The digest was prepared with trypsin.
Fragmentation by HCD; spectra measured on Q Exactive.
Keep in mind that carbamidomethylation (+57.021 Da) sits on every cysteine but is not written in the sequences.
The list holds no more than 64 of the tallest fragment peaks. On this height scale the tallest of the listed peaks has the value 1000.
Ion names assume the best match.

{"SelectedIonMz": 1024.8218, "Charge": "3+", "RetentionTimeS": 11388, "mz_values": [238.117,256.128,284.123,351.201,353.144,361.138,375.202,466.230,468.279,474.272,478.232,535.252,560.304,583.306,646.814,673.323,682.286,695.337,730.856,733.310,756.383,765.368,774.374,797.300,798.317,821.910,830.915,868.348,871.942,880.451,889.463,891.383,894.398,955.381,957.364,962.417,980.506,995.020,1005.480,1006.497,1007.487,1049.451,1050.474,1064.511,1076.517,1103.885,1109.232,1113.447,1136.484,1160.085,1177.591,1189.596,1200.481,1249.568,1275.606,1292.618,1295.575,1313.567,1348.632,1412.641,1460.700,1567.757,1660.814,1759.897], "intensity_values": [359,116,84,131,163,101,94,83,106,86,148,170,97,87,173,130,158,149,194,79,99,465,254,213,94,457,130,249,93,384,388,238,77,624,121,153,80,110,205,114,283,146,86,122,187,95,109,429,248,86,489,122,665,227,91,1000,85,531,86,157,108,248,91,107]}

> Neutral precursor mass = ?
Computed: 3071.444 Da. Method: (m/z − 1.00728) × 3.

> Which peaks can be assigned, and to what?
478.232 y4; 535.252 y5; 682.286 y6; 868.348 y8; 955.381 y9; 1113.447 y11; 1200.481 y12; 1313.567 y13; 1412.641 y14; 894.398 b9; 1007.487 b10; 1064.511 b11; 1177.591 b12; 1292.618 b13; 646.814 b13^2; 695.337 b14^2; 1460.700 b15; 730.856 b15^2; 774.374 b16^2; 1660.814 b17; 830.915 b17^2; 1759.897 b18; 880.451 b18^2; 980.506 b20^2; 891.383 y9-64; 962.417 y10-64; 1049.451 y11-64; 1136.484 y12-64; 1249.568 y13-64; 1348.632 y14-64; 765.368 b16-18^2; 821.910 b17-18^2; 871.942 b18-17^2; 238.117 int. PAS-18; 256.128 int. PAS; 284.123 int. DPA; 468.279 int. PASLV

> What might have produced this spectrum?
SAVANAEHNLGLDPASLVISSASADM[Oxidation]GPSM[Oxidation]K
Chance of being right: 99%

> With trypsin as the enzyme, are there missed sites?
No missed cleavages.

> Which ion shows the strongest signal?
m/z 1292.618, ion b13, the first 13 residues (SAVANAEHNLGLD), charge 1+.

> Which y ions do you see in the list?
y4, y5, y6, y8, y9, y11, y12, y13 and y14.

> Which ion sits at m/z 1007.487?
That peak, m/z 1007.487, is b10: the first 10 residues (SAVANAEHNL), charge 1+.